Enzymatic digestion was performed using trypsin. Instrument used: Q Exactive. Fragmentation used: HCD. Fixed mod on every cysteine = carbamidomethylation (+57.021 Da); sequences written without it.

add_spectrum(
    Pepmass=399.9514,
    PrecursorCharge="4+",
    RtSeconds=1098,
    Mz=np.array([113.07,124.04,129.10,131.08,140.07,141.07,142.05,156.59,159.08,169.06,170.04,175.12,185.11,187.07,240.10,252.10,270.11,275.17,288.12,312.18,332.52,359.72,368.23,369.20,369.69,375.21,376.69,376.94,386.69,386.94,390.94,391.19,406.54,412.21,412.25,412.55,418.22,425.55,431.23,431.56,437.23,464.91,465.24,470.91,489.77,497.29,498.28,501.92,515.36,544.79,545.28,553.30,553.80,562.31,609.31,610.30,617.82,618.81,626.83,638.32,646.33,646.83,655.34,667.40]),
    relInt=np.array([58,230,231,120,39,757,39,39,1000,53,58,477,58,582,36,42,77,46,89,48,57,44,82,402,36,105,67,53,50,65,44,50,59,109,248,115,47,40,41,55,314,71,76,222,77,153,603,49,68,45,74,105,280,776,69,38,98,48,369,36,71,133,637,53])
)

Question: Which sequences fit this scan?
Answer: GETGEQGDRGIKGHR
Chance of being right: 0.99

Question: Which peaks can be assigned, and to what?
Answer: a2 = 159.08, y10++ = 562.31, y12++ = 655.34, y9++ = 498.28, b2 = 187.07, y1 = 175.12, y3 = 369.20, y11++ = 626.83, y12+++ = 437.23, y10-NH3++ = 553.80, y7++ = 412.25, y13+++ = 470.91, y4 = 497.29, y12-NH3++ = 646.83, y10-H2O++ = 553.30, y10+++ = 375.21, y11-H2O++ = 617.82, b3 = 288.12, y9-NH3++ = 489.77, b3-H2O = 270.11, y12-H2O++ = 646.33, y3++ = 185.11, y9+++ = 332.52, b2-H2O = 169.06, y6 = 667.40, y2 = 312.18, y11+++ = 418.22, y7+++ = 275.17, y2++ = 156.59

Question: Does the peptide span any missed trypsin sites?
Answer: Missed cleavages: 2; C-terminal to R9 and K12.

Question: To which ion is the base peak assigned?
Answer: m/z 159.08, ion a2, the first 2 residues (GE), charge 1+, minus CO.